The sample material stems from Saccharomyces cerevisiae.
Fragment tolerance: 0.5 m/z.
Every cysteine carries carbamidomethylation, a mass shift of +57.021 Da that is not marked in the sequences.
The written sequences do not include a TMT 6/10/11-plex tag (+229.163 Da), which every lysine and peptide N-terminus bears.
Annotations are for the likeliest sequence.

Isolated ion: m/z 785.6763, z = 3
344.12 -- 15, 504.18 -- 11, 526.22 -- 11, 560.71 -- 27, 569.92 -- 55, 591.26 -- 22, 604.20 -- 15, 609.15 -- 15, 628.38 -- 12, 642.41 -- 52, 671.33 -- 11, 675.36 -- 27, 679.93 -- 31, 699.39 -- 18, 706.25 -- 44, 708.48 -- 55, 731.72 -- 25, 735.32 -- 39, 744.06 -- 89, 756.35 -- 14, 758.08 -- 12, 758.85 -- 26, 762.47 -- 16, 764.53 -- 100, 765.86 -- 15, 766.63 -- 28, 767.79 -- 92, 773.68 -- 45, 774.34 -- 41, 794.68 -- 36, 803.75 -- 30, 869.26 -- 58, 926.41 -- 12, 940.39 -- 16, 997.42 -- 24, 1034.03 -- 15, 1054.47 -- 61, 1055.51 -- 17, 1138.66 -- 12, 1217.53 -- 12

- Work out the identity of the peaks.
  y4 504.18
y5 +S 591.26
y6 +D 706.25
y7 +Y 869.26
y8 +A 940.39
y9 +G 997.42
y10 +G 1054.47
y11 +Y 1217.53
y11^2 609.15
b1 +N 344.12
b3 +PY 604.20
b4 +A 675.36
b7^2 +DM(ox)N 526.22
b8^2 +S 569.92
b10^2 +YG 679.93
b11^2 +G 708.48
b12^2 +A 744.06
b15^2 +YDS 926.41
b17^2 +NT 1034.03
b9-18^2 642.41
b11-18^2 699.39
y10 13C 1055.51

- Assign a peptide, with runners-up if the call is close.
  #1 NPYADM(ox)NSYGGAYDSNTNR (confidence 0.99)

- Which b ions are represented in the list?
  b1, b3, b4, b7, b8, b10, b11, b12, b15 and b17.

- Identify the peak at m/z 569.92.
  Peak at m/z 569.92, assigned b8^2: the first 8 residues (NPYADMNS), charge 2+.